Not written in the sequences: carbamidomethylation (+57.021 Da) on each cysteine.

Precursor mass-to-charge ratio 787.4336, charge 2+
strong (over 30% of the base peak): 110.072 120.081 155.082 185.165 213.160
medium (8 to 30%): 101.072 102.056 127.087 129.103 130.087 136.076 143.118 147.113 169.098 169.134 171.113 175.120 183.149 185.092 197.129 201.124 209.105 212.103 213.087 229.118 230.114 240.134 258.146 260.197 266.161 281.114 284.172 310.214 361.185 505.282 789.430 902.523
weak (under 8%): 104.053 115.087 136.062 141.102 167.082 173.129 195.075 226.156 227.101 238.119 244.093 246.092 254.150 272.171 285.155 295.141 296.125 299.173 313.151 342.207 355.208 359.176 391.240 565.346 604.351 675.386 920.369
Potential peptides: {"LVETTQLNAVNMLK": "99%"}
Modifications: none; Error: -1.2 ppm; Explained intensity: 34%; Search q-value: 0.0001; Protein's organism: Neurospora crassa; Precursor neutral mass: 1572.853 Da
Fragment ions: 101.072 imm Q; 102.056 imm E; 104.053 imm M; 129.103 y1-H2O; 130.087 y1-NH3; 147.113 y1; 185.165 a2; 213.160 b2; 260.197 y2; 285.155 int. NAV; 299.173 int. LNA; 342.207 b3; 359.176 int. NML; 391.240 y3; 505.282 y4; 604.351 y5; 675.386 y6; 789.430 y7; 902.523 y8

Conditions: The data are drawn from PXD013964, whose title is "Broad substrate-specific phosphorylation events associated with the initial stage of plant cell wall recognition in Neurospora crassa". The sample analysed here came from Neurospora crassa. The sample was digested using trypsin. Source instrument: Q Exactive.